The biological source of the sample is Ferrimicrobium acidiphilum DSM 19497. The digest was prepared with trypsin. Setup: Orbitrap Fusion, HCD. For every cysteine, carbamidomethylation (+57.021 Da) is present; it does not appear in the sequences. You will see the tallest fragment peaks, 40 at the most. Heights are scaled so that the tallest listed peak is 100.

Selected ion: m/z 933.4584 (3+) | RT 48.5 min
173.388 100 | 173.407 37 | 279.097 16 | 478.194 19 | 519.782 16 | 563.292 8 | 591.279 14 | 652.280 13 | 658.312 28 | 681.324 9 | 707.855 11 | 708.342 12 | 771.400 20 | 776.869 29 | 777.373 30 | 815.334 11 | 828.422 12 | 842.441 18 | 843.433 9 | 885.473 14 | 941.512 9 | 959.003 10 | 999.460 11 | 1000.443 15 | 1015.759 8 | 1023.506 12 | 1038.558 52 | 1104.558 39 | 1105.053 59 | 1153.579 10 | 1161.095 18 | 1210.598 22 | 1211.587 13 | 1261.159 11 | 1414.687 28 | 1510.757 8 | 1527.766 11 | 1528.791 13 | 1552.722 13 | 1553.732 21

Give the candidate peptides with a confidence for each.
YDAQIYEFLQLGFGDPVAISAMHGR
P(correct): 0.99

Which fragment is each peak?
658.312 is y6, 771.400 is y7, 842.441 is y8, 941.512 is y9, 1038.558 is y10, 519.782 is y10++, 1153.579 is y11, 1210.598 is y12, 1414.687 is y14, 707.855 is y14++, 1527.766 is y15, 828.422 is y16++, 1104.558 is y20++, 1161.095 is y21++, 279.097 is b2, 478.194 is b4, 591.279 is b5, 1510.757 is y15-NH3, 1105.053 is y20++ isotope

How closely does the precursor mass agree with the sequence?
The calculated m/z comes out at 933.4584, for an error of 0.0 ppm.

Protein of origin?
GTPase Der (der, A0A0D8FRW3), residues 127 to 151.

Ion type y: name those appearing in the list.
y6, y7, y8, y9, y10, y11, y12, y14, y15, y16, y20 and y21.